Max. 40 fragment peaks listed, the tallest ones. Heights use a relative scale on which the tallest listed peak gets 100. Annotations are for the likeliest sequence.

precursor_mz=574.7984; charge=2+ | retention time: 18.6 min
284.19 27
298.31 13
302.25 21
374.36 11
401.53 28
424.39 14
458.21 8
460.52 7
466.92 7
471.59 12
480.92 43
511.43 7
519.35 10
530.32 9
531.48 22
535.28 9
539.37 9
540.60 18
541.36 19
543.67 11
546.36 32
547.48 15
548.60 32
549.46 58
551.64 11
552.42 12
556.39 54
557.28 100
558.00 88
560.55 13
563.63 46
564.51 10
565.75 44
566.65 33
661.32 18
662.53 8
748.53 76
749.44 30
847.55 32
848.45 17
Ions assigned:
- y3 +AKR, 374.36
- y5 +GD, 546.36
- y6 +D, 661.32
- y7 +S, 748.53
- y8 +V, 847.55
- y8++, 424.39
- y9++ +L, 480.92
- y10++ +T, 531.48
- b3 +STL, 302.25
- b4 +V, 401.53
- b3-H2O, 284.19
- a5, 460.52
- prec-H2O++, 565.75
- y5 M+1, 547.48
- y7 M+1, 749.44
- y8 M+1, 848.45
Candidates, best first:
* STLVSDGDAKR: 0.99
Formula: C46H81N15O19; Precursor mass error: -0.9 ppm; Explained intensity: 42%; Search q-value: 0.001; Organism: Clostridioides difficile; Measured neutral mass: 1147.582 Da; Order not fixed by the main ion series: G7-D8, A9-R11

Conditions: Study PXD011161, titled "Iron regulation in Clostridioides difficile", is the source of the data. Sample from Clostridioides difficile 050-P50-2011. Sample conditions: material: cells (cytoplasmic proteome); genotype: wild type; treatment: low iron; dose: 0.2 µM iron; time: exponential growth phase; medium: Clostridium difficile minimal medium (CDMM). The digest was prepared with trypsin. Fragment spectra were generated by CID and measured on LTQ Orbitrap Elite. Fragment tolerance: 0.5 m/z.